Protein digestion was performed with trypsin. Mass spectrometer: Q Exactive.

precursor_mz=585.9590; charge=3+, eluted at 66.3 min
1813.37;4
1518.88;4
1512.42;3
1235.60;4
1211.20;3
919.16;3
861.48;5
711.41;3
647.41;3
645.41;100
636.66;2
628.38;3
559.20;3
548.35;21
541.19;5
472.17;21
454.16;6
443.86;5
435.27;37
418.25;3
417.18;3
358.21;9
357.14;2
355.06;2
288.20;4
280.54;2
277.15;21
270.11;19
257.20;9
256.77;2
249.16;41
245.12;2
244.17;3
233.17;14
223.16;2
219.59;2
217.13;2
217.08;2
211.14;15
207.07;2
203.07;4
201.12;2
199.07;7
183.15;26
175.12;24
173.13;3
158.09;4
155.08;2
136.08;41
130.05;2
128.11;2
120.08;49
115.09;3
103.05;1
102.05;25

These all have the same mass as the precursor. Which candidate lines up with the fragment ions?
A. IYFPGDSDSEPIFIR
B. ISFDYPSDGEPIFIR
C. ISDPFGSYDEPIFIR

A, peptide IYFPGDSDSEPIFIR. Ion matches (b and y): 8 for A, 6 for B and 6 for C.

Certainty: 0.99
Assigned peaks: immonium E (102.05) | immonium F (120.08) | immonium Y (136.08) | internal-PG (155.08) | y1-NH3+ (158.09) | y1+ (175.12) | internal-PI-CO (183.15) | internal-SE-H2O (199.07) | internal-DS (203.07) | internal-PI (211.14) | internal-SE (217.08) | a2+ (249.16) | internal-PGD (270.11) | b2+ (277.15) | y2+ (288.20) | internal-PGDS (357.14) | internal-PIF (358.21) | internal-FPGD (417.18) | y3-NH3+ (418.25) | y3+ (435.27) | internal-PGDSD (472.17) | y4+ (548.35) | internal-PGDSDS (559.20) | y5-NH3+ (628.38) | y5+ (645.41) | y7+ (861.48) | y11+ (1235.60)